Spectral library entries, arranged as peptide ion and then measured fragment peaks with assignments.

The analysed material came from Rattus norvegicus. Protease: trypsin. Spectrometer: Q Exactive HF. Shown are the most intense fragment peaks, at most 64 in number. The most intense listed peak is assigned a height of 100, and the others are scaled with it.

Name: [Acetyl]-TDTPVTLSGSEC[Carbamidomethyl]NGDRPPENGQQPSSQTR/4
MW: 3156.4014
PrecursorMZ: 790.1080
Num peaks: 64
110.071 3
143.118 3
144.066 4 b1
169.133 22 int PV-CO
171.076 9
175.119 6 y1
187.144 9
189.087 18 int DT-CO
197.128 12 int PV
217.082 3 int DT
230.170 3
241.082 21 b2-H2O
280.166 16 int TPV-H2O
296.121 3 int DTP-H2O
298.176 16 int TPV
314.134 6 int DTP
323.225 5
332.145 5 a3
342.128 8 b3-H2O
360.139 10 b3
393.250 3
439.182 4 b4-H2O
491.257 4 y4
578.289 9 y5
621.288 3
639.299 7 b6-H2O
658.314 4 y6-NH3
675.342 100 y6
713.353 5
752.381 6 b7-H2O
785.389 7 y7-H2O
786.374 5 y7-NH3
803.400 18 y7
963.357 4
988.477 4 y9
1102.526 4 y10
1177.494 4
1425.670 8 y13
1564.744 3 y14-NH3
1581.771 23 y14
1736.794 3 y16-NH3
1753.820 16 y16
1850.838 8 y17-NH3
1867.864 23 y17
1879.960 3
2010.872 9 y18-NH3
2027.894 31 y18
2136.215 14
2138.919 5 y19-H2O
2156.941 11 y19
2212.175 5
2226.941 3 b21
2243.969 10 y20
2283.965 6 y21-NH3
2300.990 28 y21
2370.003 17 y22-H2O
2388.022 54 y22
2483.081 7 b23
2501.108 18 y23
2584.136 14 y24-H2O
2602.155 44 y24
2701.222 7 y25
3157.698 20
3617.848 4
P(correct): 0.99

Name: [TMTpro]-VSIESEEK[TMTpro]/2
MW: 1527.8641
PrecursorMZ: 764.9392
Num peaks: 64
110.071 5
120.081 2
138.055 2
173.149 2
175.119 3
179.170 2
230.170 24
232.177 5
233.180 10
248.194 2
305.214 21 tag ion
323.225 8
376.288 13 a1
388.288 7
404.283 31 b1
430.240 2
451.320 26 y1
491.315 15 b2
508.341 7
576.404 4 a3
580.362 13 y2
586.388 3 b3-H2O
604.399 10 b3
668.372 5
705.448 2 a4
709.405 8 y3
733.441 23 b4
737.517 4
792.523 3
796.437 22 y4
820.473 7 b5
847.393 5
907.468 4 y5-H2O
918.431 3
921.519 3 a6
925.479 18 y5
931.506 3 b6-H2O
949.516 13 b6
963.685 3
965.457 3
968.471 2
1038.563 8 y6
1046.488 2
1050.561 2 a7
1078.559 17 b7
1078.709 7
1096.569 5
1107.587 2 y7-H2O
1125.596 33 y7
1143.586 3
1224.664 9
1296.697 7
1299.708 10
1299.859 2
1338.713 2
1342.722 2
1350.723 12
1353.734 14
1367.732 100
1367.884 27
1371.745 28
1372.901 34
1373.753 93
1510.863 7
P(correct): 0.99

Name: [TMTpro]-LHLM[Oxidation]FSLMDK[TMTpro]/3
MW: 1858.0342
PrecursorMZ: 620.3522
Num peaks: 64
110.071 71 immonium H
120.081 10 immonium F
136.076 8
167.093 8
169.133 22
183.149 11
197.128 5
230.170 11
305.214 13 tag ion
388.288 5
390.303 5 a1
418.298 29 b1
434.257 15
451.320 86 y1
491.278 5
527.362 9 a2
531.382 26
538.352 16
548.300 8
550.388 31
555.358 37 b2
566.347 15 y2
611.351 7
640.447 10 a3
645.442 65
647.441 89
651.436 7
668.441 64 b3
697.388 19 y3
735.348 17
751.476 7 b4-CH4SO
775.427 10
803.510 7
810.470 10 y4
815.476 24 b4
831.505 28
895.383 7
897.502 7 y5
944.589 23
962.544 5 b5
966.420 9
967.569 7
1001.610 46
1031.567 14 b6-H2O
1037.459 9
1044.573 6 y6
1049.577 5 b6
1108.494 8
1110.673 74
1138.669 100
1209.742 22
1237.737 61
1368.778 32
1414.880 5
1439.851 5
1442.876 8
1467.847 15
1541.946 7
1581.889 9
1638.910 17
1672.983 6
1801.975 8
1943.109 7
2242.271 4
P(correct): 0.99

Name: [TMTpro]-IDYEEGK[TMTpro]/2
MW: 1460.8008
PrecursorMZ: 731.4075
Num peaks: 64
110.071 17
120.081 3
136.076 3 immonium Y
138.055 3
155.081 3
173.150 3
175.119 8
213.087 4
227.103 3
230.170 20
232.177 3
233.180 9
284.125 3
305.214 21 tag ion
323.225 11
342.202 4
388.288 9
390.304 10 a1
418.298 18 b1
433.273 4
451.320 19 y1
508.341 15 y2
522.315 3
531.382 5
533.325 24 b2
548.373 9
602.420 10
619.336 5
620.359 3 y3-NH3
637.383 11 y3
696.389 7 b3
703.467 5
713.358 3
720.383 4
748.377 13
766.426 7 y4
772.362 4
797.434 3 a4
825.431 15 b4
850.453 4
851.456 5
926.479 3 a5
929.490 16 y5
949.523 3
950.526 6
954.474 15 b5
1010.493 5
1029.505 4
1044.517 17 y6
1048.591 4
1076.522 3
1157.603 6
1208.713 3
1229.634 5
1232.646 7
1234.654 5
1274.661 3
1283.656 7
1287.667 12
1300.670 60
1305.687 100
1364.839 5
1870.047 3
2035.138 6
P(correct): 0.99